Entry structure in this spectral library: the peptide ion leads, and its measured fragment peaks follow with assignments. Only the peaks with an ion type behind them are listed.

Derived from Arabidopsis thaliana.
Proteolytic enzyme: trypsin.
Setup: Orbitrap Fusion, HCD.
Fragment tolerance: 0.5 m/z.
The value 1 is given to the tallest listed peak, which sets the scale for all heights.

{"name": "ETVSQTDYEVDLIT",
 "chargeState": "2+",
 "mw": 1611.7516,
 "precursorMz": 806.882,
 "productMz": [1268.68, 1267.73, 1053.61, 924.56, 761.44, 646.34, 628.44, 545.28, 527.36, 399.26, 233.21, 231.12],
 "rel": [0.498, 0.827, 1.000, 0.691, 0.807, 0.489, 0.984, 0.602, 0.581, 0.441, 0.714, 0.515],
 "annotation": ["b11 M+1", "b11", "b9", "b8", "b7", "b6", "b6-H2O", "b5", "b5-H2O", "b4-H2O", "y2", "b2"]}
Certainty: 99%